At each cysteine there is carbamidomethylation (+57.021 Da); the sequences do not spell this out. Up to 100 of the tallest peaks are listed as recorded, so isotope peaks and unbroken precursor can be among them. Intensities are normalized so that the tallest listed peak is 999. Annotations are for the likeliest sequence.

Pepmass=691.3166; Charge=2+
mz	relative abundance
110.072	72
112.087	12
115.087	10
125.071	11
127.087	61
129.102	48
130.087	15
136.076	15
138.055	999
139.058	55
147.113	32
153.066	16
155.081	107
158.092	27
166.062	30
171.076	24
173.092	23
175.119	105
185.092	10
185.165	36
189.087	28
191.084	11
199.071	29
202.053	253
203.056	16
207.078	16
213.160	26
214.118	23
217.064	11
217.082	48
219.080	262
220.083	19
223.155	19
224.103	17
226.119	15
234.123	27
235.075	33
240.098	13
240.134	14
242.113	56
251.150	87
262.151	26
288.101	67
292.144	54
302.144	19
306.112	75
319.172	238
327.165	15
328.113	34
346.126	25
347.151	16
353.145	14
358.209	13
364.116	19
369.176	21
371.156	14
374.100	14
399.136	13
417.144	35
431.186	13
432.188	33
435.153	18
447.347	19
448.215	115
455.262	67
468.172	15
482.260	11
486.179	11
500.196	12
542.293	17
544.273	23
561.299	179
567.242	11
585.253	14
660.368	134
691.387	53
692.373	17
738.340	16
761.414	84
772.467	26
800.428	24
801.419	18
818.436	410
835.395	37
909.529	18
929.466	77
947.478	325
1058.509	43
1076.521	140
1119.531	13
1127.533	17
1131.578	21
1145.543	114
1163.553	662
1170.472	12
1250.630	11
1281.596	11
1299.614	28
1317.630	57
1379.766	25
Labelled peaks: 175.119 y1 +R, 262.151 y2 +S, 319.172 y3 +G, 448.215 y4 +E, 561.299 y5 +L, 660.368 y6 +V, 761.414 y7 +T, 818.436 y8 +G, 947.478 y9 +E, 1076.521 y10 +E, 1163.553 y11 +S, 219.080 b2 +AM(ox), 306.112 b3 +S, 435.153 b4 +E, 158.092 y1-17, 302.144 y3-17, 431.186 y4-17, 544.273 y5-17, 800.428 y8-18, 929.466 y9-18, 1058.509 y10-18, 1145.543 y11-18, 155.081 b2-64, 242.113 b3-64, 288.101 b3-18, 371.156 b4-64, 417.144 b4-18, 500.196 b5-64, 191.084 a2, 185.165 int(VL-28), 189.087 int(SE-28), 199.071 int(SE-18), 207.078 int(M(ox)S-28), 213.160 int(VL), 217.064 int(M(ox)S-18), 217.082 int(SE), 235.075 int(M(ox)S), 328.113 int(SEE-18), 346.126 int(SEE), 364.116 int(M(ox)SE), 112.087 Imm-R-17, 220.083 b2 iso1
Possible identities:
1. AM(ox)SEEGTVLEGSR, high, 99%
Cleavages seen: 11 of 12 | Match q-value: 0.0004 | Order not fixed by the main ion series: A1-M2

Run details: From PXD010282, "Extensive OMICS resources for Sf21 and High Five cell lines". Species listed for the study: Spodoptera frugiperda and Trichoplusia ni. Recorded for this sample: strain: Sf21; material: cells; extract: tryptic peptides, high pH reversed-phase prefractionated; method: MaxQuant Andromeda peak list, HCD FTMS. Peptides were produced with trypsin as the protease. The software merged each recognised isotope cluster into one peak at charge 1.